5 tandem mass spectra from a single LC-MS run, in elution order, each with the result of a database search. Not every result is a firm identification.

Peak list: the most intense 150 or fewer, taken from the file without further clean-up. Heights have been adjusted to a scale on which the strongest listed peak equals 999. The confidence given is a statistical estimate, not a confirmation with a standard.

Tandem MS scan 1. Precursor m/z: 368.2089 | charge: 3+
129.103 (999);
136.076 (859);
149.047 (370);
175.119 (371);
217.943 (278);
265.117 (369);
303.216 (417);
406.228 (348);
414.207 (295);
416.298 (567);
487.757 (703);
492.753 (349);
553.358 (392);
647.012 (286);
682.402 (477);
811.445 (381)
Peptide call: KYPQSPRAR
Reliability: highly likely
Other candidates: n/a
Modified residues: none
Precursor mass error: +0.5 ppm
Backbone bonds with an ion: 3 of 8
Source protein: Aspartyl/asparaginyl beta-hydroxylase (Asph, Q8BSY0)
Labelled peaks: immonium Y at 136.076 | y1 at 175.119 | y7++ at 406.228 | y8++ at 487.757 | y7 at 811.445

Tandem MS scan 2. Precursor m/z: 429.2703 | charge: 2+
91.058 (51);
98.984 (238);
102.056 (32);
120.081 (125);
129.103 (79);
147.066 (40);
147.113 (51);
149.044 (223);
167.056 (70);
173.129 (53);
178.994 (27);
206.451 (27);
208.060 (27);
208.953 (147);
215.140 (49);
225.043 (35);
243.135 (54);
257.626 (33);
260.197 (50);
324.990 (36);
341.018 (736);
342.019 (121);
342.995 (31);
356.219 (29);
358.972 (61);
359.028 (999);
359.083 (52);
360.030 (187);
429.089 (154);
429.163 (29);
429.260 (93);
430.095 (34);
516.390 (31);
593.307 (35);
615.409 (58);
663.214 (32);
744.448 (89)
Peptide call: LEELLIK
Reliability: about even
Other candidates: LELLELK [less likely]
Labelled peaks, taking the likeliest candidate: immonium E at 102.056 | y1-H2O at 129.103 | y1 at 147.113 | a2 at 215.140 | b2 at 243.135 | y2 at 260.197 | y5 at 615.409 | y6 at 744.448

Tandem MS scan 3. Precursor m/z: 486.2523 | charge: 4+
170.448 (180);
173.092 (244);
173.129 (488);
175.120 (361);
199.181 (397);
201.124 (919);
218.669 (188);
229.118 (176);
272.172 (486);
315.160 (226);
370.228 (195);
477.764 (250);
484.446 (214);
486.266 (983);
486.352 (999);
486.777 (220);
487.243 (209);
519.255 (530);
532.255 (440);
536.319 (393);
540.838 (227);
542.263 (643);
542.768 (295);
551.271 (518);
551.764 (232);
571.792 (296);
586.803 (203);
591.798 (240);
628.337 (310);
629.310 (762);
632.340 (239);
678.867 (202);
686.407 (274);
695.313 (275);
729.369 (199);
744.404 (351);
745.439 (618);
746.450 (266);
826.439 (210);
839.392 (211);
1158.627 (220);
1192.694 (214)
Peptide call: KESNLFSHGTVLPEMPR
Reliability: highly likely
Other candidates: n/a
Modified residues: none
Precursor mass error: +1.2 ppm
Backbone bonds with an ion: 6 of 16
Source protein: Proto-oncogene c-Rel (Rel, P15307)
Labelled peaks: b3++ at 173.092 | y1 at 175.120 | y2 at 272.172 | y5++ at 315.160 | y4 at 532.255 | b10-H2O++ at 542.263 | b10-H2O++ isotope at 542.768 | b10++ at 551.271 | b11-H2O++ at 591.798 | y5 at 629.310

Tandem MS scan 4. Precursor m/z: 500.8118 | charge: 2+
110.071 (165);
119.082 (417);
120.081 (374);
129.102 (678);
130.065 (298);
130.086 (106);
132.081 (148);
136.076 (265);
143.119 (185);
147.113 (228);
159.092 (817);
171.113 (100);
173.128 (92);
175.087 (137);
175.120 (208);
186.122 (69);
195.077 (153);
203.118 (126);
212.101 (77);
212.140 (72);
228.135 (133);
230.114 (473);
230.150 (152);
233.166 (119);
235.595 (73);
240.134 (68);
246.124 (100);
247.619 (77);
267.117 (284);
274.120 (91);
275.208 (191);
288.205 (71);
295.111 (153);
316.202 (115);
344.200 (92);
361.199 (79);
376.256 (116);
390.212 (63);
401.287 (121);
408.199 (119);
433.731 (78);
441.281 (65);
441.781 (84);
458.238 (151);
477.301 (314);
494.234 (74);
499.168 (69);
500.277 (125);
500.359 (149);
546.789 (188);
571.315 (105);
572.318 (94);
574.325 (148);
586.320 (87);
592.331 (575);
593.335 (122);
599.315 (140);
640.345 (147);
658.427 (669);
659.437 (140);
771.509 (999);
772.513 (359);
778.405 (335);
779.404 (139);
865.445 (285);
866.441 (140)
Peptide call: TQLSAVLLR
Reliability: more likely than not
Other candidates: n/a
Labelled peaks: y1 at 175.120 | b2-H2O at 212.101 | b2 at 230.114 | y2 at 288.205 | y3 at 401.287 | y8-H2O++ at 441.281 | y6 at 658.427 | y7 at 771.509 | y7 isotope at 772.513

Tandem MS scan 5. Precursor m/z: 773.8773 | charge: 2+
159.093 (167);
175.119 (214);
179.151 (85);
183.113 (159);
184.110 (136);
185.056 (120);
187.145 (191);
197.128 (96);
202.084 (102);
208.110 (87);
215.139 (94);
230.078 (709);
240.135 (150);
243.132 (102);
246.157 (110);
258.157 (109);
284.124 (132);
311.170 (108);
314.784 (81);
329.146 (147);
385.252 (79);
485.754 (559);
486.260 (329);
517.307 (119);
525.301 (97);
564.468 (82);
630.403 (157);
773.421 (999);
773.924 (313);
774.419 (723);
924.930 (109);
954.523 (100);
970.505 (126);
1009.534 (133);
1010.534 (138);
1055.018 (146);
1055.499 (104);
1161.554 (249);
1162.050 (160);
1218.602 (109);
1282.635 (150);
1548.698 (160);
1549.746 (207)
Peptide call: DNVARM(ox)PM(ox)TNIPR
Reliability: about even
Other candidates: n/a
Labelled peaks: y1 at 175.119 | a2 at 202.084 | b2 at 230.078 | b3 at 329.146 | y3 at 385.252 | y10 at 1218.602

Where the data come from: This sample is of Mus musculus origin. Proteolytic enzyme: trypsin. Acquisition: HCD on Orbitrap Exploris 480.